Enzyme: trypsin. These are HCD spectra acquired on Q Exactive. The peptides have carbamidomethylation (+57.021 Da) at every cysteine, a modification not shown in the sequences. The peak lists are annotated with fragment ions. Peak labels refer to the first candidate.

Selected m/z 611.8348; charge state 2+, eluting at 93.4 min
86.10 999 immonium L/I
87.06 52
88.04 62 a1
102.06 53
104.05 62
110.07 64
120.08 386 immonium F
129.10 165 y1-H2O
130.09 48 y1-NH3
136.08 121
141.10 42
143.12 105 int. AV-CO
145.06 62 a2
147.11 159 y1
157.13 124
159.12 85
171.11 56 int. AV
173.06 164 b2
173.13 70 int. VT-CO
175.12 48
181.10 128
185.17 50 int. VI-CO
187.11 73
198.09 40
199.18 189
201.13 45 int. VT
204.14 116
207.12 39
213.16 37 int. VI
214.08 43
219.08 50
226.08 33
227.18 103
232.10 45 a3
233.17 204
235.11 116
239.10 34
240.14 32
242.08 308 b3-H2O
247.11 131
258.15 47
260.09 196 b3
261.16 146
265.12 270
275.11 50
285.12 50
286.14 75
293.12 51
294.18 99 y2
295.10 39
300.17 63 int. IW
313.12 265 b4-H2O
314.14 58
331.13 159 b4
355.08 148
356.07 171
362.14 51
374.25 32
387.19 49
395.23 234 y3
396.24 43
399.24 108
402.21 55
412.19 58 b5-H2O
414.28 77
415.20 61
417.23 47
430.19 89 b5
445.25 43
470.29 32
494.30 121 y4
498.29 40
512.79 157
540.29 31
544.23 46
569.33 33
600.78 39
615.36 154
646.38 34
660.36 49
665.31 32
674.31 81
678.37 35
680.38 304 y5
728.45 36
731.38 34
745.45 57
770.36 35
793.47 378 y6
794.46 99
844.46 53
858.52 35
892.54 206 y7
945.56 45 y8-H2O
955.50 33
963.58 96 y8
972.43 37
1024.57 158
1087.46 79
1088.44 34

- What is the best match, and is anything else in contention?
  DGSAVIWVTFK, confident, 99%

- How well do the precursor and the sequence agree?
  theoretical_mz=611.8270; error=+12.8 ppm.

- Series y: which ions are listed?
  y1, y2, y3, y4, y5, y6, y7 and y8.

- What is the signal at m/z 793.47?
  The ion observed at m/z 793.47 is y6. It represents the last 6 residues (IWVTFK), charge 1+.